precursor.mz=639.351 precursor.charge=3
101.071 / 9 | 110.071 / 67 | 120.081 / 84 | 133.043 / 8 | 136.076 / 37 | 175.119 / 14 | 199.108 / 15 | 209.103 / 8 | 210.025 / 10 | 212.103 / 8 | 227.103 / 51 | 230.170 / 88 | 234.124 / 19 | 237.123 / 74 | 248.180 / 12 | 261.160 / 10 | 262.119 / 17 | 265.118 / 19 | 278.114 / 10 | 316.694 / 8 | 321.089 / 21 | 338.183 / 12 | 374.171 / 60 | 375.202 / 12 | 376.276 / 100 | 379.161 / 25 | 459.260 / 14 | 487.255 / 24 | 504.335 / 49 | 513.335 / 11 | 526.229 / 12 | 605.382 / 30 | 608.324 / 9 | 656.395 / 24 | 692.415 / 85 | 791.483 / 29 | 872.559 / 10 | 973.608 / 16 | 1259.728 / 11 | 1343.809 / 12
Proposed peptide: TYNFLPEFLVSTQK(tmt)
Reliability: secure
Modifications: a TMT 6/10/11-plex tag on K14 | Bonds covered: 8 of 13 | From protein: Leukocyte elastase inhibitor (SERPINB1, P30740) | Residues: 97-110 | Neutral mass: 1915.031 Da
Ion assignments:
101.071 / 9 <imm Q> | 110.071 / 67 <?> | 120.081 / 84 <imm F> | 133.043 / 8 <?> | 136.076 / 37 <imm Y> | 175.119 / 14 <?> | 199.108 / 15 <int PE-CO> | 209.103 / 8 <?> | 210.025 / 10 <?> | 212.103 / 8 <?> | 227.103 / 51 <int PE> | 230.170 / 88 <tag ion> | 234.124 / 19 <int NF-CO> | 237.123 / 74 <a2> | 248.180 / 12 <?> | 261.160 / 10 <int FL> | 262.119 / 17 <int NF> | 265.118 / 19 <b2> | 278.114 / 10 <int YN> | 316.694 / 8 <?> | 321.089 / 21 <?> | 338.183 / 12 <?> | 374.171 / 60 <int PEF> | 375.202 / 12 <int NFL> | 376.276 / 100 <y1> | 379.161 / 25 <b3> | 459.260 / 14 <?> | 487.255 / 24 <int FLPE> | 504.335 / 49 <y2> | 513.335 / 11 <?> | 526.229 / 12 <b4> | 605.382 / 30 <y3> | 608.324 / 9 <?> | 656.395 / 24 <?> | 692.415 / 85 <y4> | 791.483 / 29 <y5> | 872.559 / 10 <?> | 973.608 / 16 <?> | 1259.728 / 11 <y9-H2O> | 1343.809 / 12 <?>

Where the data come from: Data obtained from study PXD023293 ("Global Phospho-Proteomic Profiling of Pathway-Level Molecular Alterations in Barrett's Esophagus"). Sample origin: Homo sapiens. The sample: material: esophageal biopsy; multiplexed: Barrett's esophagus, paired adjacent normal and non-Barrett's control biopsies. The protease here was trypsin. These spectra were measured on Q Exactive HF-X. Peaks come from MaxQuant's processed lists, in which most multiply charged fragments are given as 1+.